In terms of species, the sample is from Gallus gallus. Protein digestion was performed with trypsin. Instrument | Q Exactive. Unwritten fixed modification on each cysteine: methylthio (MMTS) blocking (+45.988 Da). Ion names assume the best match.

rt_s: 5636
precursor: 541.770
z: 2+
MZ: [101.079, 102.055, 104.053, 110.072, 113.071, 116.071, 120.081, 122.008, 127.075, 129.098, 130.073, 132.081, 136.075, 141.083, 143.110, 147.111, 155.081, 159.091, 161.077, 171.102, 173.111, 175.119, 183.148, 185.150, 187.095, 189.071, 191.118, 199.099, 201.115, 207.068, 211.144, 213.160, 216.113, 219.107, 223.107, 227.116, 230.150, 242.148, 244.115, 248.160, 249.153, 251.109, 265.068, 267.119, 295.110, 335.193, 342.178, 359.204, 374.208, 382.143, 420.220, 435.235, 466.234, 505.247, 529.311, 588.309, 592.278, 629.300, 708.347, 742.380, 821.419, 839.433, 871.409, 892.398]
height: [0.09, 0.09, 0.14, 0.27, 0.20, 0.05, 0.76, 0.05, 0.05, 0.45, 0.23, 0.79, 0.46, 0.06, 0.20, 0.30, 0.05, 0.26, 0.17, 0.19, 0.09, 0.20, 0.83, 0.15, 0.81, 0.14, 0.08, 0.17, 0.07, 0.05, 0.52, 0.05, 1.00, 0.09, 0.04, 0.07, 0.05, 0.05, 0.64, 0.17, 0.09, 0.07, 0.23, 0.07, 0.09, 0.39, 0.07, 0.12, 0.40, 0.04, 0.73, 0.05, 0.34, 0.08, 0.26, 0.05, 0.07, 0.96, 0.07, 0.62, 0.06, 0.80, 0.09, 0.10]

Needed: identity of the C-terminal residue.
Lysine (K)

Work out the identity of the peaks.
147.111 [y1+] | 248.160 [y2+] | 335.193 [y3+] | 466.234 [y4+] | 629.300 [y5+] | 742.380 [y6+] | 839.433 [y7+] | 420.220 [y7++] | 230.150 [y2-H2O+] | 821.419 [y7-H2O+] | 216.113 [a2+] | 374.208 [internal-PLY] | 382.143 [internal-YMS] | 505.247 [internal-PLYM] | 592.278 [internal-PLYMS] | 104.053 [Imm-M] | 136.075 [Imm-Y] | 159.091 [Imm-W]

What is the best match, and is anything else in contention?
* GWPLYMSTK, firm

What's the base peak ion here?
Peak m/z 216.113 -> a2+: the first 2 residues (GW), charge 1+, minus CO.

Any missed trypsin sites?
No.

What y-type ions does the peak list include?
y1, y2, y3, y4, y5, y6 and y7.